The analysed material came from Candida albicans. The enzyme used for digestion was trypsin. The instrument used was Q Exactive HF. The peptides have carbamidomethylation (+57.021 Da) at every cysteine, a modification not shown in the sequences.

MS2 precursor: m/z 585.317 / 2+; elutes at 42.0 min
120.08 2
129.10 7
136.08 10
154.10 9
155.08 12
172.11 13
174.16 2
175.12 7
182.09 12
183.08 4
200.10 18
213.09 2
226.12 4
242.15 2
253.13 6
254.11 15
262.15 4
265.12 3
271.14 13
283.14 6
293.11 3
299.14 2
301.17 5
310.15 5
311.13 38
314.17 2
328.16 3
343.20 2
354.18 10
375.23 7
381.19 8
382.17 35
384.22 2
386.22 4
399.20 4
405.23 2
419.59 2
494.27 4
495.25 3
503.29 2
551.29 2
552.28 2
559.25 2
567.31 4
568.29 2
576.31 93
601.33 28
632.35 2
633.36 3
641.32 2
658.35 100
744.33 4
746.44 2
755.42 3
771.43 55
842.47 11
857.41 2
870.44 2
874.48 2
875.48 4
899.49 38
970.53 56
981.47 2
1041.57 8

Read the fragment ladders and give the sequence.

The precursor is at m/z 585.317, its charge is 2+, and its neutral mass is 1168.619 Da.

y ladder, read from the C-terminal end, beginning with water plus a proton (19.018):
y1 175.12: +156.10 = R
y2 262.15: +87.03 = S
y3 375.23: +113.08 = L/I
y5 601.33: +226.10 = a gap (could be E + P, in either order)
y6 658.35: +57.02 = G
y7 771.43: +113.08 = L/I
y8 842.47: +71.04 = A
y9 899.49: +57.02 = G
y10 970.53: +71.04 = A
y11 1041.57: +71.04 = A
Step from the last y ion to MH+: 128.06 = Q

b ladder as read from the N-terminus, with a proton (1.007) as the base:
b2 200.10: +199.09 = a gap (could be A + Q, in either order)
b3 271.14: +71.04 = A
b4 328.16: +57.02 = G
b5 399.20: +71.04 = A

So far the sequence reads QAAGALG[226.10 Da]LSR, with masses in place of the unread parts. L = Leu or Ile.

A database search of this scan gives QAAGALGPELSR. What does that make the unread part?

- PE: calculated 226.095, observed 226.10
Its calculated mass is 1168.620 Da, and the precursor gives 1168.619.

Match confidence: 0.99
What each peak is: 155.08 internal GP | 172.11 a2 | 175.12 y1 | 182.09 b2-H2O | 183.08 b2-NH3 | 200.10 b2 | 242.15 internal GAL | 253.13 b3-H2O | 254.11 b3-NH3 | 262.15 y2 | 271.14 b3 | 310.15 b4-H2O | 311.13 b4-NH3 | 328.16 b4 | 375.23 y3 | 381.19 b5-H2O | 382.17 b5-NH3 | 386.22 y7++ | 399.20 b5 | 494.27 b6-H2O | 495.25 b6-NH3 | 551.29 b7-H2O | 552.28 b7-NH3 | 576.31 parent-H2O++ | 601.33 y5 | 641.32 y6-NH3 | 658.35 y6 | 771.43 y7 | 842.47 y8 | 899.49 y9 | 970.53 y10 | 1041.57 y11